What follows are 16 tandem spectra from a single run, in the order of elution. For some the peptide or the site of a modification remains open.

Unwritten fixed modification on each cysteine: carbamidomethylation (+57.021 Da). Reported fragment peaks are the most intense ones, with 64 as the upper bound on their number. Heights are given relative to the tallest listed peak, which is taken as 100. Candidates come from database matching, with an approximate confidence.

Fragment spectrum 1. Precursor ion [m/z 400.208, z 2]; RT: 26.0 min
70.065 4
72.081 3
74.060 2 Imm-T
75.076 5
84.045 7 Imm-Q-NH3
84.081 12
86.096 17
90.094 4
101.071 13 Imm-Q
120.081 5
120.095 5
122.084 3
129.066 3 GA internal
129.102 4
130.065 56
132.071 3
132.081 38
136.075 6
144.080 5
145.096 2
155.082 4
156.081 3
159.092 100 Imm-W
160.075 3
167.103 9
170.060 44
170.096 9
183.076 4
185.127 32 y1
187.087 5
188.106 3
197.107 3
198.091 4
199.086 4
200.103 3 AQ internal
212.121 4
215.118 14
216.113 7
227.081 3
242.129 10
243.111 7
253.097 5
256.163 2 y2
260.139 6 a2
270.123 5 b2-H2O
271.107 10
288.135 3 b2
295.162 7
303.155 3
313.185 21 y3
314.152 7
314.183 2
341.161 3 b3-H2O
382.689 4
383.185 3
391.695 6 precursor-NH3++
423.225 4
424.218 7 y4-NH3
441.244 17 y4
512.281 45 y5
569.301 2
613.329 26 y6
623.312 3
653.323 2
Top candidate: WTAQGAR[+10.0083] - 0.70

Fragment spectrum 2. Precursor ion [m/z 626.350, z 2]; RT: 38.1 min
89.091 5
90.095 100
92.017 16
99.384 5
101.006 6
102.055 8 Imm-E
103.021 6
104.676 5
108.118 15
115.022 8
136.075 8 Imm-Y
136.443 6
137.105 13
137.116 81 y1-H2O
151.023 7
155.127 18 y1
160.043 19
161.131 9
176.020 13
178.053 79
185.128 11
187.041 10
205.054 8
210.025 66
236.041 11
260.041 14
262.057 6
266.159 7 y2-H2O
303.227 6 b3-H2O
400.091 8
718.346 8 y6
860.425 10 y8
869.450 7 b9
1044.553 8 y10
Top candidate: K[+8.0142]ALAAAGYDVEK[+8.0142] - 0.85
Modifications: a heavy SILAC label on K1 and a heavy SILAC label on K12

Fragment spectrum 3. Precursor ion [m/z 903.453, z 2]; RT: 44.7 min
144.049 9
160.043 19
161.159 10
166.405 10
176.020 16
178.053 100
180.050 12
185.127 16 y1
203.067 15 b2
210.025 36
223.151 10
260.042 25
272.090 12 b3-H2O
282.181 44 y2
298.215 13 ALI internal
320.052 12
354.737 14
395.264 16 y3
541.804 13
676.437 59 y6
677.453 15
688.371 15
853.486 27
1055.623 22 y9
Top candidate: DSSSTDSANEK[+8.0142]PALIPR[+10.0083] - 0.90
Modifications: a heavy SILAC label on K11 and a heavy SILAC label on R17

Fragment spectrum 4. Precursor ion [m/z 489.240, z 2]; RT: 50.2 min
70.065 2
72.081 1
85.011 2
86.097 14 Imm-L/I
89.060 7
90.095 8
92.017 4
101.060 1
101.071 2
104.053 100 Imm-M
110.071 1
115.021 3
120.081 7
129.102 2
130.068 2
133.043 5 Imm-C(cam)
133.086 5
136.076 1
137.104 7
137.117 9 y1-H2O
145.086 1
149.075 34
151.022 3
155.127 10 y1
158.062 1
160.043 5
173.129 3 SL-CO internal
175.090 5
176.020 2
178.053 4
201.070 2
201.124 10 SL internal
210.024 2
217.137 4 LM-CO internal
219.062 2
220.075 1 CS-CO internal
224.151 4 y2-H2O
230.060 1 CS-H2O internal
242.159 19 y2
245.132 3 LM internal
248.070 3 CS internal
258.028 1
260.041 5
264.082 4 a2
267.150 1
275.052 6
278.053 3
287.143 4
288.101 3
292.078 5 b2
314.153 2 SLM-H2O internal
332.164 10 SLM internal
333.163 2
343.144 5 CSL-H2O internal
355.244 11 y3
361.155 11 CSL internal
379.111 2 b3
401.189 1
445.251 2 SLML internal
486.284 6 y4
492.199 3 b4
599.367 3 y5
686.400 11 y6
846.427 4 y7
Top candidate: MCSLMLSK[+8.0142] - 0.99
Modifications: a heavy SILAC label on K8

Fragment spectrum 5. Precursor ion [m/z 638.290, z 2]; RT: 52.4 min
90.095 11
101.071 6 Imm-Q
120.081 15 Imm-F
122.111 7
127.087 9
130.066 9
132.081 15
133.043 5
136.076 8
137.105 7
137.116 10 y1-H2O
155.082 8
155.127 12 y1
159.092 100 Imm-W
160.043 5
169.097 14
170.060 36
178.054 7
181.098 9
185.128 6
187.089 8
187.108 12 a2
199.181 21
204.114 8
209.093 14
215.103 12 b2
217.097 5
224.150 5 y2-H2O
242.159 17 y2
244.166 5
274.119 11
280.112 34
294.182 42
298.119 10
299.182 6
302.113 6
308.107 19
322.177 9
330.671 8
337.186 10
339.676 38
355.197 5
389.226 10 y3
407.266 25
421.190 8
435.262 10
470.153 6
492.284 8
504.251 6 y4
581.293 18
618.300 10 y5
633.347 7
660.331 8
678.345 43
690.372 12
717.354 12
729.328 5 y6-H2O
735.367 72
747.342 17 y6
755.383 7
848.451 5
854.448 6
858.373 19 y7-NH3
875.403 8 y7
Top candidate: VDWQENDFSK[+8.0142] - 0.99
Modifications: a heavy SILAC label on K10

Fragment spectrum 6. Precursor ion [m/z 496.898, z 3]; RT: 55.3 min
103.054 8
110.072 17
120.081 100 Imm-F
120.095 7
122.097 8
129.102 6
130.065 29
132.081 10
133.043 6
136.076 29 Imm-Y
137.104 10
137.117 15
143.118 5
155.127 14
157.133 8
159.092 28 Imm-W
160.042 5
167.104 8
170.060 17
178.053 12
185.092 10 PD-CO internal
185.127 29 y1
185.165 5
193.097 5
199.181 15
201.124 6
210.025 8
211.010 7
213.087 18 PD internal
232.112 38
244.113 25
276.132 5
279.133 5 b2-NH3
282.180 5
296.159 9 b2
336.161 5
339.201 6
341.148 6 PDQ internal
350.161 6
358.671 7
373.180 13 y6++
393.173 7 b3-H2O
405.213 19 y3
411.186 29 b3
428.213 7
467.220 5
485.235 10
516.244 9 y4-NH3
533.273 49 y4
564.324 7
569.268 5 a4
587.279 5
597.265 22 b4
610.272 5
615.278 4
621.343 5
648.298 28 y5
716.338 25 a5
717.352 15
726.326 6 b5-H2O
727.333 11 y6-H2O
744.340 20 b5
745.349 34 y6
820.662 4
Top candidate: ER[+10.0083]DWFPDQGYR[+10.0083] - 0.99
Modifications: a heavy SILAC label on R2 and a heavy SILAC label on R11

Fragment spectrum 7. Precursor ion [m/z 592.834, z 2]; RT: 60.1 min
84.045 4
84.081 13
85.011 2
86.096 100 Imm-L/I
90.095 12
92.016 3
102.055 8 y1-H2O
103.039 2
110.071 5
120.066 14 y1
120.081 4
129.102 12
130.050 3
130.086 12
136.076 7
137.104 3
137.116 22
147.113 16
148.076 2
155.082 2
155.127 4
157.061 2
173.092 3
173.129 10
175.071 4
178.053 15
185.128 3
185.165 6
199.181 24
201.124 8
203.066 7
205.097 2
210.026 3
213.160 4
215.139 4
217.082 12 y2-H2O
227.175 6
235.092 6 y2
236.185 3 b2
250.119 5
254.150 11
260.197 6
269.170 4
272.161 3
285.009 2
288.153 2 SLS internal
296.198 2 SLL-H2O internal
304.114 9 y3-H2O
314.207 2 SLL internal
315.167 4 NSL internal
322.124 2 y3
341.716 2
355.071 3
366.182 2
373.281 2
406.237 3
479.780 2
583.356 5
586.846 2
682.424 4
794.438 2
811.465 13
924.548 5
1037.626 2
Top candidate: VK[+8.0142]NSLLSLSDT - 0.45

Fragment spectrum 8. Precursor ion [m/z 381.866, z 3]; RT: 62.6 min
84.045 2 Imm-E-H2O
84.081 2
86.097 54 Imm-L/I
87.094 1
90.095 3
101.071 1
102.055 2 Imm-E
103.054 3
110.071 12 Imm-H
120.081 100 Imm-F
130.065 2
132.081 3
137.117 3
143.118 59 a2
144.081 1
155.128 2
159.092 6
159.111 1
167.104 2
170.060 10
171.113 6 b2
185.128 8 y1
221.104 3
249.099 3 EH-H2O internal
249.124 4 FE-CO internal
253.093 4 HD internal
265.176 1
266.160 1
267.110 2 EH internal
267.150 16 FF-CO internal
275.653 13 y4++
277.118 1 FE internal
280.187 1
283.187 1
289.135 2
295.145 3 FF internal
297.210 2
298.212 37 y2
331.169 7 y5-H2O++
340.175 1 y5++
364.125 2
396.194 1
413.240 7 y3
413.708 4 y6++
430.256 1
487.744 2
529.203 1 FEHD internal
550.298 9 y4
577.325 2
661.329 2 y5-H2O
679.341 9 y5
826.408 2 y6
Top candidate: GLFFEHDLR[+10.0083] - 0.99
Modifications: a heavy SILAC label on R9

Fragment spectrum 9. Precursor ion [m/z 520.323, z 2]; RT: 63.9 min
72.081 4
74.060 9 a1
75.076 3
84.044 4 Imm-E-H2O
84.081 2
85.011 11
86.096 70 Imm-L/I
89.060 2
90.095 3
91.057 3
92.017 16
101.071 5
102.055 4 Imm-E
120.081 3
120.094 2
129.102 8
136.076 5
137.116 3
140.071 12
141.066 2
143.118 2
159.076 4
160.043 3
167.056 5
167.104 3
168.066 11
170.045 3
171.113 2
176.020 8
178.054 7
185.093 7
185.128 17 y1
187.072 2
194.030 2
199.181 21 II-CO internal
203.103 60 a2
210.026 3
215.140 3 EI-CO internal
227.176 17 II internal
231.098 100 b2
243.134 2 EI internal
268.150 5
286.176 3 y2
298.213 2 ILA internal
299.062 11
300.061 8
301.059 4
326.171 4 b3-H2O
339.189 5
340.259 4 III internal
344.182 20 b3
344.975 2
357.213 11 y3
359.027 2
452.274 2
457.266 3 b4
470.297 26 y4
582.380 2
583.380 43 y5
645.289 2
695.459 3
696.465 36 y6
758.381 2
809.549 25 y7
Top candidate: TEIIILATR[+10.0083] - 0.99
Modifications: a heavy SILAC label on R9

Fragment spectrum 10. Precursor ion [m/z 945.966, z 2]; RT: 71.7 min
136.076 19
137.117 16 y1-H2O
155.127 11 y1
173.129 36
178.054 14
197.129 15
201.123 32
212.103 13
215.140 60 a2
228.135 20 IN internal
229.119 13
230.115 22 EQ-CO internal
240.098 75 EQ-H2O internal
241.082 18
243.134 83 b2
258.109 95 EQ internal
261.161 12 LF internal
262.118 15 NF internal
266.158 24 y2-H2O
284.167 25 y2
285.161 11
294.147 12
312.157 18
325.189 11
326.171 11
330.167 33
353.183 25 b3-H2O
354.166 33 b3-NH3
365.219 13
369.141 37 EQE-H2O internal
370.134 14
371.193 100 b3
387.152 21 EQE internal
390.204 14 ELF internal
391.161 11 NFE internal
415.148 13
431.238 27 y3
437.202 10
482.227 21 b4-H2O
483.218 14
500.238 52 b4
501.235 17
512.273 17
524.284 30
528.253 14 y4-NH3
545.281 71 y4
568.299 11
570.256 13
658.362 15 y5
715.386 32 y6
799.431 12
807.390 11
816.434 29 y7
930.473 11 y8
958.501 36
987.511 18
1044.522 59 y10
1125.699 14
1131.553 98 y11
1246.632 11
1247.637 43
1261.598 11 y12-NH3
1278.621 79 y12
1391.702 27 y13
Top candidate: LEQELFSGGNTGINFEK[+8.0142] - 0.99
Modifications: a heavy SILAC label on K17

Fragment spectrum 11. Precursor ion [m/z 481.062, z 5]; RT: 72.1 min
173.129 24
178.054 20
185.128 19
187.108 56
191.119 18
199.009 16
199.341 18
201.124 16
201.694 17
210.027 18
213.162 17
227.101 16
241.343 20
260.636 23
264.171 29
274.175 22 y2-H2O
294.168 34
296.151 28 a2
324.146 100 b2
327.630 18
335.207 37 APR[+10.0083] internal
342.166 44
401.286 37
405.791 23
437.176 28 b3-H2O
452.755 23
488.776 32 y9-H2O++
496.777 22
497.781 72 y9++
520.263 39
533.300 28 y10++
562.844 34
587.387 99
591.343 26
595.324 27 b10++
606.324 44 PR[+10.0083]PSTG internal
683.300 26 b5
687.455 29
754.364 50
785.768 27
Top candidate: HWMLDK[+8.0142]LTGVFAPR[+10.0083]PSTGPHK[+8.0142] - 0.80

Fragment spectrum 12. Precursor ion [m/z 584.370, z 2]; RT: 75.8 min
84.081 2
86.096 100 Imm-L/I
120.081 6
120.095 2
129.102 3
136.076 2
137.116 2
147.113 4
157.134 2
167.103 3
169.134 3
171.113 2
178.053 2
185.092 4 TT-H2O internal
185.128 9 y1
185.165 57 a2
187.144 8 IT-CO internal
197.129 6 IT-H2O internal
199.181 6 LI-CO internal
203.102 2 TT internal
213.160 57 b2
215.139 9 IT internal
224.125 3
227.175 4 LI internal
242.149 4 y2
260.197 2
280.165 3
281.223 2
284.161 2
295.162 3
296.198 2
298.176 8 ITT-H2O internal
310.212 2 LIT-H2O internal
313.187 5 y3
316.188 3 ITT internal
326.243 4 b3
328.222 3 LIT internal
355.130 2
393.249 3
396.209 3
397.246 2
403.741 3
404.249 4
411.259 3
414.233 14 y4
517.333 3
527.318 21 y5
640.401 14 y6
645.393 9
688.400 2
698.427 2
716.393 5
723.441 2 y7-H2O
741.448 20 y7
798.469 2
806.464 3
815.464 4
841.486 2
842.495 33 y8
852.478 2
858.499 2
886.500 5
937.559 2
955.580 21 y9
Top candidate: VLITTLITAGR[+10.0083] - 0.99
Modifications: a heavy SILAC label on R11

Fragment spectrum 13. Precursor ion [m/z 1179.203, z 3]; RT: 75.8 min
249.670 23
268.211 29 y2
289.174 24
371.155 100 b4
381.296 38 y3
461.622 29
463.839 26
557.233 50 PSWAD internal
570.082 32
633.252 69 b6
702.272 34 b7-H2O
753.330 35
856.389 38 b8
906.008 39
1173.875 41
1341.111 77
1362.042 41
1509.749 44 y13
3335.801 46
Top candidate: PTGDFDSK[+8.0142]PSWADQVEEEGEDDK[+8.0142]CVTSELLK[+8.0142] - 0.60

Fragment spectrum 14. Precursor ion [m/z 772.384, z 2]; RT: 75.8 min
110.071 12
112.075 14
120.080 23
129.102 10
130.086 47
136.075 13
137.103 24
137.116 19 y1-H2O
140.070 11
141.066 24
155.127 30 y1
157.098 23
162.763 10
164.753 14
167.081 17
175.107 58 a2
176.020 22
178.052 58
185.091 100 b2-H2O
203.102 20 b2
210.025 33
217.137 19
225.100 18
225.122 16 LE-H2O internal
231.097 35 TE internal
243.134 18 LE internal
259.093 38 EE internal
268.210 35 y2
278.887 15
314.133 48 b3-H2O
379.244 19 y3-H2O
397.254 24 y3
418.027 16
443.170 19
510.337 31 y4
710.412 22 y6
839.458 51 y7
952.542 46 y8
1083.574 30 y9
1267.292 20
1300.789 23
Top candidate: TTEEMLEAELELK[+8.0142] - 0.99
Modifications: a heavy SILAC label on K13

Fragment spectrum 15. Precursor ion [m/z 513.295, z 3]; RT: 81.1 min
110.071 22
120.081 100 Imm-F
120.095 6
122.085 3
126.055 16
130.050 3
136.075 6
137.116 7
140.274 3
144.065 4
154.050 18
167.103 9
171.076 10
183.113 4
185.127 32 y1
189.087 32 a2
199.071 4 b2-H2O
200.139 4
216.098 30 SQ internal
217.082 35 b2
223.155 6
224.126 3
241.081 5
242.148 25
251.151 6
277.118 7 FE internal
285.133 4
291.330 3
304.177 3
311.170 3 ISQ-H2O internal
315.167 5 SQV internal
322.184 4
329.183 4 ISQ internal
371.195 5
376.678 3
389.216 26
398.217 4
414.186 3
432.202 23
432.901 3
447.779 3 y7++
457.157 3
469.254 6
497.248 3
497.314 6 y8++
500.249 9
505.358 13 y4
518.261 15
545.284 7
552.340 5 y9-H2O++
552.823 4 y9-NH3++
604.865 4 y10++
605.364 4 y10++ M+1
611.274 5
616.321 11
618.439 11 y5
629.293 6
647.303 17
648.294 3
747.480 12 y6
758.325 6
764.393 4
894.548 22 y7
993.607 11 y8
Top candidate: SEISQVFEIALK[+8.0142]R[+10.0083] - 0.99
Modifications: a heavy SILAC label on K12 and a heavy SILAC label on R13

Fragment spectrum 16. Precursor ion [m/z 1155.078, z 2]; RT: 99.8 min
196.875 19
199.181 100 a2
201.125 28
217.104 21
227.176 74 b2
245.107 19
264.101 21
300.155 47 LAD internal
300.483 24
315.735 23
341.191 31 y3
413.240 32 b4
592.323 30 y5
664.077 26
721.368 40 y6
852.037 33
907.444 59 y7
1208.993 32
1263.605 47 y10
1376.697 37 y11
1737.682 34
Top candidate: ILADLEDYLNELWEDK[+8.0142]EGK[+8.0142] - 0.90
Modifications: a heavy SILAC label on K16 and a heavy SILAC label on K19

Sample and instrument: organism=Homo sapiens. Sample conditions: strain: HEK293; material: cells; extract: streptavidin pulldown; silac mix: light naive cells vs heavy SBP-tagged eIF4A1-expressing cells. The enzyme used for digestion was trypsin. Instrument used: Q Exactive.